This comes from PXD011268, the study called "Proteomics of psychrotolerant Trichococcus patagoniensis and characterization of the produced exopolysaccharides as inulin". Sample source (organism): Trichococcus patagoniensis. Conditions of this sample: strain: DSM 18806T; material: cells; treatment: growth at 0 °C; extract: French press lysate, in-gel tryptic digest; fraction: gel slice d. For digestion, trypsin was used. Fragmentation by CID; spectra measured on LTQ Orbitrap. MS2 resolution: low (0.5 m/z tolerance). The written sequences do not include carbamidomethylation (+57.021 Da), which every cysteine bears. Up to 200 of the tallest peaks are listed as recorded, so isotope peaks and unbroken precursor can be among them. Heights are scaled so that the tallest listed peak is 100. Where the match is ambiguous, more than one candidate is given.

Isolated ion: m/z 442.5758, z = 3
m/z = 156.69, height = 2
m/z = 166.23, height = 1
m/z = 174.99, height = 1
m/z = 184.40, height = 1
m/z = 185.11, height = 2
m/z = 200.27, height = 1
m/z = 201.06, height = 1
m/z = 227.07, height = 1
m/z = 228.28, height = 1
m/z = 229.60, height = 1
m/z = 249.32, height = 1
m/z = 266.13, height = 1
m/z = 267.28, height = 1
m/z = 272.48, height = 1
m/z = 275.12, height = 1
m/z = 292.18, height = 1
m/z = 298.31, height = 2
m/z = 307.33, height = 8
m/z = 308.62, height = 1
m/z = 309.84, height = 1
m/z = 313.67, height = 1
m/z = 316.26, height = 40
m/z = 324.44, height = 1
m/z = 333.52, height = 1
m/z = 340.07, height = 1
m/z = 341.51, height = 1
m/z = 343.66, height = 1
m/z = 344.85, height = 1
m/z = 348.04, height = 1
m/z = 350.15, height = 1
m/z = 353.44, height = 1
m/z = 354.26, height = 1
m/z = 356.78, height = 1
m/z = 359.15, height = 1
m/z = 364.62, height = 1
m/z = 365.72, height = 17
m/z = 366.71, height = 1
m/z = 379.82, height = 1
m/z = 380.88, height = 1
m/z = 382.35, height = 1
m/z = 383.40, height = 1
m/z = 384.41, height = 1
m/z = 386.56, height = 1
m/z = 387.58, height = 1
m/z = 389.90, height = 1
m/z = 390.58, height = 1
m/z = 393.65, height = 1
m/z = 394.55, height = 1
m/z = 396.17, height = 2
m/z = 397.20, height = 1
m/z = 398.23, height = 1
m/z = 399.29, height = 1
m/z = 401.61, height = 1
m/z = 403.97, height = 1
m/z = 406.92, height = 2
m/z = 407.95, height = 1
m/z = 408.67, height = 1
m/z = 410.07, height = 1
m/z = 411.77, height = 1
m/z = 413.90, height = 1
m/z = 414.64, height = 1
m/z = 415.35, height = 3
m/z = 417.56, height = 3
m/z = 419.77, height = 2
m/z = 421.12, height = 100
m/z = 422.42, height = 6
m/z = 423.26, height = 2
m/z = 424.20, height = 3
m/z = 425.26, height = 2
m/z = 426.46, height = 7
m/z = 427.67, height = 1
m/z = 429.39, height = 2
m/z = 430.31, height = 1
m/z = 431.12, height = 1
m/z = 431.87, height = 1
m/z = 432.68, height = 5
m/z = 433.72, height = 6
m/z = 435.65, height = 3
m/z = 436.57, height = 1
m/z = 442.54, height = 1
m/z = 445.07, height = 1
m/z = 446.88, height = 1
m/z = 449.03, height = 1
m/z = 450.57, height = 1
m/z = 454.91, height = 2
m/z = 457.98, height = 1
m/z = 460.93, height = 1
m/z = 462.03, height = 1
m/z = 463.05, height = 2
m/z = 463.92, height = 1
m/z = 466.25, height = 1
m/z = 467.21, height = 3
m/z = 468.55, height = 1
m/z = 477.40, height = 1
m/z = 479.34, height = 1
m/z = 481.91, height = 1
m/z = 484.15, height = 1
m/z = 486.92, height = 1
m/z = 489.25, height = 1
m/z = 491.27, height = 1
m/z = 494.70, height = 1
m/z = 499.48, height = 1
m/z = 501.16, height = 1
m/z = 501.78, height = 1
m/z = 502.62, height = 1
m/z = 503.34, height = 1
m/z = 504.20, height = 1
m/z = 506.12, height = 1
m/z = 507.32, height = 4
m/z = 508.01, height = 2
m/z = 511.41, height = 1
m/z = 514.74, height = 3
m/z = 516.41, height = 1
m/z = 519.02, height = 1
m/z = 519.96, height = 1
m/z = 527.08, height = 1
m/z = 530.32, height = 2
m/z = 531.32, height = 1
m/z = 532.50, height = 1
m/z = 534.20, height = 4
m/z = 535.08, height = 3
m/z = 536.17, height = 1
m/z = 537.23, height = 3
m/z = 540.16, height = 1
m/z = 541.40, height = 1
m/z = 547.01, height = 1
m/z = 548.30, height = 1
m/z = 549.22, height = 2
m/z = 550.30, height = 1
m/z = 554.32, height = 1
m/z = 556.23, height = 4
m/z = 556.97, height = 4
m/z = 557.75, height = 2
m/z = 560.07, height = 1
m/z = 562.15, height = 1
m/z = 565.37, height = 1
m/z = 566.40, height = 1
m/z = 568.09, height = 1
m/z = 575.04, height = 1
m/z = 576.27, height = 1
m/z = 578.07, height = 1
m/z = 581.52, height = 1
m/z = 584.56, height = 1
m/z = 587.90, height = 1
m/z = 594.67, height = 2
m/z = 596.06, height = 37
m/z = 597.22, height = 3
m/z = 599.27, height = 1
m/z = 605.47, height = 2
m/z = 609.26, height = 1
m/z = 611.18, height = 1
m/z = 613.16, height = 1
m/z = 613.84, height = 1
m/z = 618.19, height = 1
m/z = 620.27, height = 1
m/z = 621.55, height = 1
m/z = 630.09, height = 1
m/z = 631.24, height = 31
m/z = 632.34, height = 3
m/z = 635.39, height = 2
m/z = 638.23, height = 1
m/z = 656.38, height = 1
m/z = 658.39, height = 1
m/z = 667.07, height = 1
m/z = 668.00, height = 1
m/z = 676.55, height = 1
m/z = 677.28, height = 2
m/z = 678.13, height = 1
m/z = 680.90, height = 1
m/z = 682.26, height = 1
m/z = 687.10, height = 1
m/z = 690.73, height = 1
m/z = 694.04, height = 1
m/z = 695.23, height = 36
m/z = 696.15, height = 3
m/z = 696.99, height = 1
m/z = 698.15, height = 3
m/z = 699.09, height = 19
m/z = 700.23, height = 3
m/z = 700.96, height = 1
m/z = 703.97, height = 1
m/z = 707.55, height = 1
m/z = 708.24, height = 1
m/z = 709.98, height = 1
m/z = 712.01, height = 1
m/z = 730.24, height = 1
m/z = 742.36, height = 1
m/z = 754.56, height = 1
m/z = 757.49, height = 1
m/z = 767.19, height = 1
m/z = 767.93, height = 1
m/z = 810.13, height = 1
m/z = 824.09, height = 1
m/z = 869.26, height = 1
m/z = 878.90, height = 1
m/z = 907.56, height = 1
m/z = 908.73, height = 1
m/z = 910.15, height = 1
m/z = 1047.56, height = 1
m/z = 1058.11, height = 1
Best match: HESLEVPASKTK
Reliability: confident
Modified residues: none; Theoretical neutral mass: 1324.6987 Da; Precursor mass error: +5.2 ppm; Share of listed intensity explained: 59%; Bond coverage: 5 of 11; Protein: Small ribosomal subunit protein uS8 (rpsH, A0A2T5IPA9); Residues: 22-33; Organism: Trichococcus patagoniensis; Stretches of unproven order: H1-L4, S9-K12
Annotated peaks:
307.33	y6-H2O++
316.26	y6++
365.72	y7++
421.12	y8-H2O++
463.05	y4+
463.92	y4+ iso1
467.21	b4+
534.20	y5+
596.06	b5+
597.22	b5+ iso1
631.24	y6+
632.34	y6+ iso1
677.28	b6-H2O+
678.13	b6-H2O+ iso1
695.23	b6+
696.15	b6+ iso1